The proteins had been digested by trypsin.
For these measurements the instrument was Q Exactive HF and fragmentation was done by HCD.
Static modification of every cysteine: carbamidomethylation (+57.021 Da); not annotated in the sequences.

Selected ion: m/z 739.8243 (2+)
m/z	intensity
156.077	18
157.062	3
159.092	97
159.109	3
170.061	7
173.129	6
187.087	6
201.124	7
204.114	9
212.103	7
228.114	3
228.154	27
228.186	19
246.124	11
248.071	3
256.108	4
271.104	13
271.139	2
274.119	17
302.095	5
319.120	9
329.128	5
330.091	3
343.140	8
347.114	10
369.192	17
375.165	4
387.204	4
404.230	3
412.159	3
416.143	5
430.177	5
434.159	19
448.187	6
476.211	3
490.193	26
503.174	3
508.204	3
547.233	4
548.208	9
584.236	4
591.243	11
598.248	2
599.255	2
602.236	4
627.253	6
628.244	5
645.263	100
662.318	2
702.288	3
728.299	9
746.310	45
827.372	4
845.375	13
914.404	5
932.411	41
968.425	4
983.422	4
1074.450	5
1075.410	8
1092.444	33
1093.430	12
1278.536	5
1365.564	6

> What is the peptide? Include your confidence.
ISWCSVTPNYDH (prob. 0.99)

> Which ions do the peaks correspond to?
[(156.077, "y1"), (271.104, "y2"), (548.208, "y4"), (645.263, "y5"), (746.310, "y6"), (845.375, "y7"), (932.411, "y8"), (1092.444, "y9"), (1278.536, "y10"), (1365.564, "y11"), (201.124, "b2"), (387.204, "b3"), (547.233, "b4"), (627.253, "y5-H2O"), (628.244, "y5-NH3"), (728.299, "y6-H2O"), (827.372, "y7-H2O"), (914.404, "y8-H2O"), (1075.410, "y9-NH3"), (369.192, "b3-H2O"), (173.129, "a2"), (212.103, "int. PN"), (246.124, "int. SW-CO"), (248.071, "int. CS"), (256.108, "int. SW-H2O"), (274.119, "int. SW"), (375.165, "int. PNY"), (448.187, "int. CSVT"), (476.211, "int. TPNY"), (490.193, "int. PNYD"), (159.092, "immonium W")]

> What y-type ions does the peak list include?
y1, y2, y4, y5, y6, y7, y8, y9, y10 and y11.

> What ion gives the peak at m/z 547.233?
m/z 547.233 is labelled b4, which refers to the first 4 residues (ISWC), charge 1+.